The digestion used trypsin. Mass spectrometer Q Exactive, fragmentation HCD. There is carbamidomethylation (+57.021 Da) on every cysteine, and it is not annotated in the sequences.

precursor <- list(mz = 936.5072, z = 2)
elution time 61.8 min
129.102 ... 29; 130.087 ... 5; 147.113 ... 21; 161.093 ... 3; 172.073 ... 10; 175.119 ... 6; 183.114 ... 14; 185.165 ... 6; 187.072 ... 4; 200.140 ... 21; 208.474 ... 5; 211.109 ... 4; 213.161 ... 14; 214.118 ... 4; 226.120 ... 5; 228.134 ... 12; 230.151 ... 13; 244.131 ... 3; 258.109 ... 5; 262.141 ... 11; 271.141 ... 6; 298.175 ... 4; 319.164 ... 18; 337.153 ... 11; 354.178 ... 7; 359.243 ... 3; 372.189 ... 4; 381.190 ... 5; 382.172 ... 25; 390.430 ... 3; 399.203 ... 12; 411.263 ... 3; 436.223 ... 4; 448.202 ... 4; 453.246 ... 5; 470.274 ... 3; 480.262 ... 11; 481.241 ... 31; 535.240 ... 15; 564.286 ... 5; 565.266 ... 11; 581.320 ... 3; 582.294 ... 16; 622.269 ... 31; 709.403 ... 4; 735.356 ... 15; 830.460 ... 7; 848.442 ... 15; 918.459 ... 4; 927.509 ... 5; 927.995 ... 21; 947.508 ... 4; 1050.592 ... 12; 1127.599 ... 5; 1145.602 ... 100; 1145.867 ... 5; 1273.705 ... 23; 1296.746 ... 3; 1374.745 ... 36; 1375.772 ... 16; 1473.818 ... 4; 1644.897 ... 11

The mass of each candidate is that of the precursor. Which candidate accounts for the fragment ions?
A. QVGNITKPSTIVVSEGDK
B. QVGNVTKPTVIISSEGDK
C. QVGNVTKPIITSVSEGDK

Option B. Count of matched b and y ions: 10 for A, 16 for B and 12 for C.

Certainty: 99%
Interpreted peaks: 147.113 [y1] | 262.141 [y2] | 319.164 [y3] | 448.202 [y4] | 535.240 [y5] | 622.269 [y6] | 735.356 [y7] | 848.442 [y8] | 947.508 [y9] | 1145.602 [y11] | 1273.705 [y12] | 1374.745 [y13] | 1473.818 [y14] | 1644.897 [y16] | 228.134 [b2] | 399.203 [b4] | 129.102 [y1-H2O] | 130.087 [y1-NH3] | 244.131 [y2-H2O] | 1127.599 [y11-H2O] | 211.109 [b2-NH3] | 381.190 [b4-H2O] | 382.172 [b4-NH3] | 480.262 [b5-H2O] | 481.241 [b5-NH3] | 582.294 [b6-NH3] | 709.403 [b7-H2O] | 200.140 [a2] | 927.509 [prec-H2O^2] | 927.995 [prec-NH3^2] | 172.073 [int GN] | 185.165 [int VI-CO] | 187.072 [int EG] | 213.161 [int VI] | 214.118 [int NV] | 230.151 [int TK] | 271.141 [int VGN] | 298.175 [int PTV] | 372.189 [int GNVT] | 411.263 [int PTVI]